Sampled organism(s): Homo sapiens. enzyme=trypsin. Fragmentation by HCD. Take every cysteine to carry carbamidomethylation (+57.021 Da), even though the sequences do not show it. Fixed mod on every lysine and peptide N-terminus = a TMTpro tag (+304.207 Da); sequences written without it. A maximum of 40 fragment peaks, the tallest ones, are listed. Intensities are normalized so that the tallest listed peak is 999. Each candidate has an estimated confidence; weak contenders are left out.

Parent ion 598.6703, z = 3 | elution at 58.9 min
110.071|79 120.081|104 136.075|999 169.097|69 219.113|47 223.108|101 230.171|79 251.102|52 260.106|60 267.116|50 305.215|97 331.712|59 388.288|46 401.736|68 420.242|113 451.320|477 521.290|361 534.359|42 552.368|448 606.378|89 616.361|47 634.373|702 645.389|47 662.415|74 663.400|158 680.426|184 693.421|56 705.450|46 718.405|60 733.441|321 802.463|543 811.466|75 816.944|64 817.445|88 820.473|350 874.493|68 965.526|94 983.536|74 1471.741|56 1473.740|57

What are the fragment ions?
451.320 y(1) +K, 552.368 y(2) +T, 680.426 y(3) +Q, 811.466 y(4) +M, 420.242 b(1) +D, 521.290 b(2) +T, 634.373 b(3) +L, 733.441 b(4) +V, 820.473 b(5) +S, 983.536 b(6) +Y, 534.359 y(2)-H2O, 662.415 y(3)-H2O, 663.400 y(3)-NH3, 331.712 y(3)-H2O²⁺, 616.361 b(3)-H2O, 802.463 b(5)-H2O, 965.526 b(6)-H2O, 606.378 a(3), 705.450 a(4), 223.108 int. SY-CO, 251.102 int. SY, 260.106 int. MQ, 136.075 Imm-Y, 305.215 tag ion

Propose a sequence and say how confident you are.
{"DTLVSYMQTK": "99%"}

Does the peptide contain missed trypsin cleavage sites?
None present.